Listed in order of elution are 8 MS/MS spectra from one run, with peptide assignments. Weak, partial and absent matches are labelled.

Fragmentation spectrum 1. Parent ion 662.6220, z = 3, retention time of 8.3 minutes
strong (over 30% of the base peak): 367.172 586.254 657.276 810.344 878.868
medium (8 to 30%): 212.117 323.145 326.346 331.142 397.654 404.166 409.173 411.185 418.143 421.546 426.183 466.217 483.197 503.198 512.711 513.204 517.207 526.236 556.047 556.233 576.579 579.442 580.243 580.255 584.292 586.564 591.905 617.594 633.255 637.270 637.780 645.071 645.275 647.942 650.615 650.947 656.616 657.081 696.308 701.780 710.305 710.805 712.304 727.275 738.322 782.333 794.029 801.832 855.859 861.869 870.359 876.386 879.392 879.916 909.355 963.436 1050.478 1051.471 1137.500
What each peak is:
* 586.254 = y17^3
* 810.344 = y16^2
* 657.276 = y12-18^2
* 367.172 = b3
* 878.868 = y17^2
* 876.386 = y7
* 656.616 = prec-18^3
* 963.436 = y8
* 1137.500 = y10
* 712.304 = b8
* 801.832 = y16-17^2
* 738.322 = y14^2
* 701.780 = b14^2
* 584.292 = y5
* 637.780 = y11^2
* 870.359 = y17-17^2
* 1050.478 = y9
* 323.145 = int(QHG)
* 637.270 = b13^2
* 696.308 = y6-17
Likeliest peptide: TQHGSGSGHSSSYEQHGSR
Chance of being right: 0.99

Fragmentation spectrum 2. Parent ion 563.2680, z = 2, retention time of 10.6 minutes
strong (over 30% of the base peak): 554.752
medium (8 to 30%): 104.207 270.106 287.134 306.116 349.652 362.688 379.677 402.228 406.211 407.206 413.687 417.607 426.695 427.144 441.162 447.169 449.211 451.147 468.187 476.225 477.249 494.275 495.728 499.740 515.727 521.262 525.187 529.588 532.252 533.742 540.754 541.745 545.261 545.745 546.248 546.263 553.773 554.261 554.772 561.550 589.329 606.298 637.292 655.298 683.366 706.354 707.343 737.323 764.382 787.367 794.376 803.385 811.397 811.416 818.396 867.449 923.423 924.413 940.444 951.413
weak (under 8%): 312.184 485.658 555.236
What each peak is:
* 554.752 = prec-17^2
* 554.261 = prec-18^2
* 794.376 = y6-17
* 707.343 = y5-17
* 606.298 = y4-17
* 477.249 = y3-17
* 449.211 = int(EYR)
* 811.397 = y6
* 923.423 = y7-17
* 951.413 = b7
* 494.275 = y3
* 940.444 = y7
* 287.134 = a2
* 706.354 = y5-18
* 447.169 = int(ESTE)
* 362.688 = y5^2
* 406.211 = y6^2
Likeliest peptide: (cam)-QESTEYRR
Chance of being right: 0.85
Close rivals: anything else [0.15]

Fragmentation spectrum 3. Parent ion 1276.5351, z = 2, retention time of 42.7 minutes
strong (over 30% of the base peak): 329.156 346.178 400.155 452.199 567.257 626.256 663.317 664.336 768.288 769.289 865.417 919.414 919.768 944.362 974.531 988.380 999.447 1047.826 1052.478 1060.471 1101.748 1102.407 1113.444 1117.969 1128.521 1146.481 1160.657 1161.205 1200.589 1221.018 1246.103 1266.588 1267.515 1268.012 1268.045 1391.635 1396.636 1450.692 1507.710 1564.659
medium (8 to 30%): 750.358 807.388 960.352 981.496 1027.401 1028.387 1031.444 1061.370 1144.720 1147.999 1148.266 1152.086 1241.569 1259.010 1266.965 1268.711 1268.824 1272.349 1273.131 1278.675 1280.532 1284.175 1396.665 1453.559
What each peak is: no ion series assigned
Likeliest peptide: unassigned

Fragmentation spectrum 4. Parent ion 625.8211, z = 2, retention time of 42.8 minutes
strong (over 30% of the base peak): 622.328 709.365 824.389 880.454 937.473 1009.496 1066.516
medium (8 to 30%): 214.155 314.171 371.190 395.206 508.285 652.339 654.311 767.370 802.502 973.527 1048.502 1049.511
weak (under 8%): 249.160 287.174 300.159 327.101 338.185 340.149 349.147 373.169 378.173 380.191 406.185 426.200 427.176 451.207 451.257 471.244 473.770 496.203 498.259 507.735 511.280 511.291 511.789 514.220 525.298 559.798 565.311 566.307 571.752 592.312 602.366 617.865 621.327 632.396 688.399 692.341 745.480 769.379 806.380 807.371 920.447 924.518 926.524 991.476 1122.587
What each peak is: no ion series assigned
Likeliest peptide: no peptide assigned

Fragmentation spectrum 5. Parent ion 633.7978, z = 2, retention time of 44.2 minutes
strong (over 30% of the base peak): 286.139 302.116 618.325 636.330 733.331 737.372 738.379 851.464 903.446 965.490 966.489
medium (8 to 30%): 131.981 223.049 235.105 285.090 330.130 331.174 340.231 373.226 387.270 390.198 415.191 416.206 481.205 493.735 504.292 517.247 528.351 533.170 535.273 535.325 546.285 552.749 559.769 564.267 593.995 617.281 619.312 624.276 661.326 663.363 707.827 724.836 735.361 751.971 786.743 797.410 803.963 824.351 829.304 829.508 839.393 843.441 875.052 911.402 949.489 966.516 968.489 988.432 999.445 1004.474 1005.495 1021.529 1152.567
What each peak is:
* 903.446 = y8
* 733.331 = y6
* 390.198 = y3
* 235.105 = a2
* 493.735 = y9-18^2
* 988.432 = b9-18
* 1004.474 = y9
Likeliest peptide: DFTGIDDLENK
Chance of being right: 0.45
Close rivals: anything else [0.55]

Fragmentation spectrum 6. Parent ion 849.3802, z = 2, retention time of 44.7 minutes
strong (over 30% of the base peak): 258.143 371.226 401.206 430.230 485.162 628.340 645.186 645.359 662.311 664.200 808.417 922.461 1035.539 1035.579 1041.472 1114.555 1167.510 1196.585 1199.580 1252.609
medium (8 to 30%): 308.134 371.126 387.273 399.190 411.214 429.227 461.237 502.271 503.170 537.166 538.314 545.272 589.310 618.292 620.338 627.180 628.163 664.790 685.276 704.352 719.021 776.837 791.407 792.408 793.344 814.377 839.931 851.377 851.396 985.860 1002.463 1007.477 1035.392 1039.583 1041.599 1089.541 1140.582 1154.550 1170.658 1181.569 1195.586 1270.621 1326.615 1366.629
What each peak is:
* 922.461 = y7
* 645.359 = y5
* 1035.539 = y8
* 485.162 = b5-18
* 645.186 = b6-18
* 808.417 = y6
* 628.340 = y5-17
* 1252.609 = y10
* 1035.392 = b9-18
* 503.170 = b5
* 791.407 = y6-17
* 1195.586 = y9
* 387.273 = y3
* 1366.629 = y11
* 618.292 = y10-17^2
Likeliest peptide: EDSNGC(cam)INYEELVR
Chance of being right: 0.99

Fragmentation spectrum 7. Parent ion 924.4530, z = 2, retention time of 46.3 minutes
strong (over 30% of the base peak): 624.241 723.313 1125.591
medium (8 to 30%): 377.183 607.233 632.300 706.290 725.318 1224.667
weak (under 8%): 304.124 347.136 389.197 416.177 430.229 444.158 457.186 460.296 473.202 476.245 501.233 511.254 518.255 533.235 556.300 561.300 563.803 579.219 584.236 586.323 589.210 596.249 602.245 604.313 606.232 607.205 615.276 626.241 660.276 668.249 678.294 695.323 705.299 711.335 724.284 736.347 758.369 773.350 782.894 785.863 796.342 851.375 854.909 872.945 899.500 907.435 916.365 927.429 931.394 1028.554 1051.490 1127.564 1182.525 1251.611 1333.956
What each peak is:
* 1125.591 = y10
* 723.313 = b6
* 624.241 = b5
* 1224.667 = y11
* 706.290 = b6-17
* 377.183 = int(VNY)
* 596.249 = a5
* 606.232 = b5-18
* 899.500 = y8
* 695.323 = a6
* 444.158 = b4-17
* 705.299 = b6-18
* 604.313 = y11-17^2
* 347.136 = b3
* 1028.554 = y9
* 931.394 = b8-18
Likeliest peptide: SC(cam)VNYVPEPENSALLR
Chance of being right: 0.90

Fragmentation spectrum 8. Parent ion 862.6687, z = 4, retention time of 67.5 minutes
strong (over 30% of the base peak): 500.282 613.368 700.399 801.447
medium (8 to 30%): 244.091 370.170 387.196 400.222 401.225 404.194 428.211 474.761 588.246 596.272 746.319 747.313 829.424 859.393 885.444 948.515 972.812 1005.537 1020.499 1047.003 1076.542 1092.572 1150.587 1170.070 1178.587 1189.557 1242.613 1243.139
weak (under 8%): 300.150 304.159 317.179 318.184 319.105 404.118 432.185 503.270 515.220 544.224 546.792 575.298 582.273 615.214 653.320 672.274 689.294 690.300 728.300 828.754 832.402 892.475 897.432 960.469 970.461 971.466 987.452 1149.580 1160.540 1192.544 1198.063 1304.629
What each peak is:
* 588.246 = b5
* 428.211 = b4
* 746.319 = b7
* 1189.557 = b23-17^2
* 1047.003 = b19^2
* 859.393 = b8
* 728.300 = b7-18
* 987.452 = b9
* 689.294 = b6
* 1198.063 = b23^2
* 304.159 = y2
* 300.150 = b3
* 672.274 = b6-17
* 1304.629 = b12
Likeliest peptide: LADQC(cam)TGLQGFLVFH(cam)SFGGGTGSGFTSLLMER
Chance of being right: 0.20
Close rivals: LADQC(cam)TGLQGFLVFHSFGGGTGSGFTSLLM(cam)ER [0.05]; anything else [0.75]

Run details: Taxon: Homo sapiens. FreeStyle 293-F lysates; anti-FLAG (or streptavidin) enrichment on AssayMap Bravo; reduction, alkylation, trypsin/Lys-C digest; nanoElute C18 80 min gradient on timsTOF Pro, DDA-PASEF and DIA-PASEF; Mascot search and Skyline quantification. Recorded for this sample: strain: FreeStyle 293-F; material: cells; treatment: glucagon (1-29); dose: 1 µM; time: 10 min. Proteins were cut into peptides with trypsin.